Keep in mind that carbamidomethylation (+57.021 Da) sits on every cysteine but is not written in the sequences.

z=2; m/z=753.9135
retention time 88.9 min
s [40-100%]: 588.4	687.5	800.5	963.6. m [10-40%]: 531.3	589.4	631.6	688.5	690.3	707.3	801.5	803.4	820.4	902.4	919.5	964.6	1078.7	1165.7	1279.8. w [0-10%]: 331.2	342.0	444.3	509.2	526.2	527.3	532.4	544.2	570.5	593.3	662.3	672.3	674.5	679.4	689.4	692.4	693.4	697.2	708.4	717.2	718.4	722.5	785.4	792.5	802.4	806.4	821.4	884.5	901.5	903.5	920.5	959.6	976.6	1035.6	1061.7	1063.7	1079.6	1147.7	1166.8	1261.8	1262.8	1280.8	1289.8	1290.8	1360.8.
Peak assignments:
* 331.2 = y3 +LAK
* 444.3 = y4 +L
* 531.3 = y5 +S
* 588.4 = y6 +G
* 687.5 = y7 +V
* 800.5 = y8 +I
* 963.6 = y9 +Y
* 1078.7 = y10 +D
* 1165.7 = y11 +S
* 1279.8 = y12 +N
* 544.2 = b6
* 707.3 = b7 +Y
* 820.4 = b8 +I
* 919.5 = b9 +V
* 976.6 = b10 +G
* 1063.7 = b11 +S
* 1289.8 = b13 +LL
* 1360.8 = b14 +A
* 1061.7 = y10-NH3
* 1147.7 = y11-H2O
* 631.6 = y12-H2O^2+
* 526.2 = b6-H2O
* 690.3 = b7-NH3
* 803.4 = b8-NH3
* 901.5 = b9-H2O
* 902.4 = b9-NH3
* 959.6 = b10-NH3
* 1035.6 = a11
* 532.4 = y5 isotope
* 589.4 = y6 isotope
* 688.5 = y7 isotope
* 708.4 = b7 isotope
* 801.5 = y8 isotope
* 821.4 = b8 isotope
* 903.5 = b9-NH3 isotope
* 920.5 = b9 isotope
* 964.6 = y9 isotope
* 1079.6 = y10 isotope
* 1166.8 = y11 isotope
* 1280.8 = y12 isotope
* 1290.8 = b13 isotope
Possible peptides:
  GGINSDYIVGSLLAK [confident, 99%]
Mods: none
Calculated monoisotopic mass: 1505.8090 Da
Error: +2.3 ppm
Bonds covered: 12 of 14
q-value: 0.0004
Measured neutral mass: 1505.812 Da
Residues the ladder does not order: G1-I3

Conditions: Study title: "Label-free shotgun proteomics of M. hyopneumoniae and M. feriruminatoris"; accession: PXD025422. Species listed for the study: Mesomycoplasma hyopneumoniae 232 and Mycoplasma feriruminatoris. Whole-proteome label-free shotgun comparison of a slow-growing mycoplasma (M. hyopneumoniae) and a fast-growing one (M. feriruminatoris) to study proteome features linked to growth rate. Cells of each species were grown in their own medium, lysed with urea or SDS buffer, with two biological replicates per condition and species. Sample conditions: strain: 232; material: cells; medium: Hayflick medium without glucose with 0.5% sodium pyruvate; time: 48 h growth. The peptides result from digestion with trypsin. Which instrument and fragmentation? LTQ Orbitrap Velos and CID. Expect fragment mass errors of up to 0.5 m/z.